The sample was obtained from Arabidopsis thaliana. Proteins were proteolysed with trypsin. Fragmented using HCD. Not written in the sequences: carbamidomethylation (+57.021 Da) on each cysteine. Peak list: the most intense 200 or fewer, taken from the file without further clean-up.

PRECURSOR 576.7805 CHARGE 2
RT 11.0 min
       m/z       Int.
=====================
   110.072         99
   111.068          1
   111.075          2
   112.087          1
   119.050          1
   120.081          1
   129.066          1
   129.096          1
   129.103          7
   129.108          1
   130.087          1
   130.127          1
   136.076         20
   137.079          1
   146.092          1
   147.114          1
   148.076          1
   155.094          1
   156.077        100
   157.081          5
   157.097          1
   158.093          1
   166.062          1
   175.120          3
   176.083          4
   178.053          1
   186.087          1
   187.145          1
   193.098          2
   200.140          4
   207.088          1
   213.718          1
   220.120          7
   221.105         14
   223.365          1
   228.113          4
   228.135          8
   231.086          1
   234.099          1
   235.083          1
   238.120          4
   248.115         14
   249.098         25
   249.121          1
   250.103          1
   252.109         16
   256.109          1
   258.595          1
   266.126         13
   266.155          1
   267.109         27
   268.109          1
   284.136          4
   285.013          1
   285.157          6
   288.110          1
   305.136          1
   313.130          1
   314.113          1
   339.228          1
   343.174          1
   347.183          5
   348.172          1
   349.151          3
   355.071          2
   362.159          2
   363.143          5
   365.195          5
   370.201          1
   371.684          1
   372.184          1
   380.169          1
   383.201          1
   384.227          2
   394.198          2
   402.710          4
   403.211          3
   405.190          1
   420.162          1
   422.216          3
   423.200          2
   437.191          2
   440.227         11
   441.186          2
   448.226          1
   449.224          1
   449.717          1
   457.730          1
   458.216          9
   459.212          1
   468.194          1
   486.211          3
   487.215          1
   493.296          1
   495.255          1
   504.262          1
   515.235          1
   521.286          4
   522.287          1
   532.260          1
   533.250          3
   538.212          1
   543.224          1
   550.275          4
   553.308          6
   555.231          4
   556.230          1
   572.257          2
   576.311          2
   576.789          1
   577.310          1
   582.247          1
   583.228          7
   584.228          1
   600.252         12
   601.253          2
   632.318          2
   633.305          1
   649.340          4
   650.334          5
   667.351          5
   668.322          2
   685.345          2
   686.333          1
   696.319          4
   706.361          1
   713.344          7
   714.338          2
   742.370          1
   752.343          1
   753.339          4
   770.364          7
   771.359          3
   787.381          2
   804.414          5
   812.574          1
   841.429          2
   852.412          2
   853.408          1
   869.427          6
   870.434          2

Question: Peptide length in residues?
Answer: It has 10 residues.

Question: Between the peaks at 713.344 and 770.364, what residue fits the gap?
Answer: A residue mass of 57.021, that of glycine (G), matches the observed gap of 57.020.

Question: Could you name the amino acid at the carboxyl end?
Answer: That is histidine (H).

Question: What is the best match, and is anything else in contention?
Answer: YGQHNIGVQH 0.99

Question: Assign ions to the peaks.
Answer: 156.077 = y1 | 284.136 = y2 | 383.201 = y3 | 440.227 = y4 | 553.308 = y5 | 667.351 = y6 | 804.414 = y7 | 402.710 = y7++ | 495.255 = y9++ | 349.151 = b3 | 486.211 = b4 | 600.252 = b5 | 713.344 = b6 | 770.364 = b7 | 869.427 = b8 | 266.126 = y2-H2O | 267.109 = y2-NH3 | 365.195 = y3-H2O | 422.216 = y4-H2O | 423.200 = y4-NH3 | 650.334 = y6-NH3 | 787.381 = y7-NH3 | 394.198 = y7-NH3++ | 468.194 = b4-H2O | 582.247 = b5-H2O | 583.228 = b5-NH3 | 696.319 = b6-NH3 | 348.172 = b6-H2O++ | 752.343 = b7-H2O | 753.339 = b7-NH3 | 852.412 = b8-NH3 | 193.098 = a2 | 458.216 = a4 | 572.257 = a5 | 685.345 = a6 | 742.370 = a7 | 841.429 = a8 | 129.103 = internal-GV-CO | 157.097 = internal-GV | 158.093 = internal-GQ-CO | 186.087 = internal-GQ | 200.140 = internal-NI-CO | 228.135 = internal-NI | 252.109 = internal-HN | 285.157 = internal-NIG | 380.169 = internal-QHN | 384.227 = internal-NIGV | 437.191 = internal-GQHN | 110.072 = immonium H | 136.076 = immonium Y | 111.075 = immonium H isotope | 137.079 = immonium Y isotope | 157.081 = y1 isotope | 268.109 = y2-NH3 isotope | 403.211 = y7++ isotope | 487.215 = b4 isotope | 584.228 = b5-NH3 isotope | 601.253 = b5 isotope | 853.408 = b8-NH3 isotope | 870.434 = b8 isotope

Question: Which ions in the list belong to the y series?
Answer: y1, y2, y3, y4, y5, y6, y7 and y9.

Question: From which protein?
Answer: Oleosin 14.9 kDa (OL3, Q43284), residues 128 to 137; the same sequence is also encoded elsewhere (other genes: 1).

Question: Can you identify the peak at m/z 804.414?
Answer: Ion: y7. m/z: 804.414. Corresponds to the last 7 residues (HNIGVQH), charge 1+.